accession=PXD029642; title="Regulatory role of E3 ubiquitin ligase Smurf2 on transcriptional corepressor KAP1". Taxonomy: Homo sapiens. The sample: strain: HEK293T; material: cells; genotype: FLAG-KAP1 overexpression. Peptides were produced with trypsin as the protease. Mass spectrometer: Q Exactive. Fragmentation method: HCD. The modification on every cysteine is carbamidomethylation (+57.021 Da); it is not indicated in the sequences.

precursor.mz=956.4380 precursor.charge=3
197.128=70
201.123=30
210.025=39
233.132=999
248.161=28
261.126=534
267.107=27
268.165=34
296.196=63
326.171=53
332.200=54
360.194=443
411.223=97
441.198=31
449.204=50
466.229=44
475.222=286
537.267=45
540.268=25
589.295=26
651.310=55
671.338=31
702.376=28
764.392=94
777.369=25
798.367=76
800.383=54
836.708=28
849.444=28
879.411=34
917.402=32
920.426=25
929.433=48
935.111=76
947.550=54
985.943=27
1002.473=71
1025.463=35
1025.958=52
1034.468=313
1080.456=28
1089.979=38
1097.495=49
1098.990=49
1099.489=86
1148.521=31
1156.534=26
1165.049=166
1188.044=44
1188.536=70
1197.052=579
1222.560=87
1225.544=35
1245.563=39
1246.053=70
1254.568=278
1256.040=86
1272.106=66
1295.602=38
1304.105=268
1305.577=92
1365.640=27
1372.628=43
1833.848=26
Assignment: M(ox)IVDPVEPHGEMKFQWDLNAWT(ph)K (30%)
Fragment matches:
- b2-CH4SO, 197.128
- a2, 233.132
- b2, 261.126
- b3-CH4SO, 296.196
- internal PVE, 326.171
- a3, 332.200
- b3, 360.194
- b4-CH4SO, 411.223
- internal DPVE, 441.198
- b4, 475.222
- b10-H2O++, 537.267
- b6, 671.338
- b7, 800.383
- y20+++, 836.708
- b8-H2O, 879.411
- y14++, 917.402
- precursor-CH4SO+++, 935.111
- y15++, 985.943
- y16-H2O++, 1025.463
- y16-NH3++, 1025.958
- y16++, 1034.468
- y17-H2O++, 1089.979
- y17++, 1098.990
- y17++ M+1, 1099.489
- y18++, 1148.521
- y19-H2O++, 1188.044
- y19-NH3++, 1188.536
- y19++, 1197.052
- y20-H2O++, 1245.563
- y20-NH3++, 1246.053
- y20++, 1254.568
- y21-NH3++, 1295.602
- y21++, 1304.105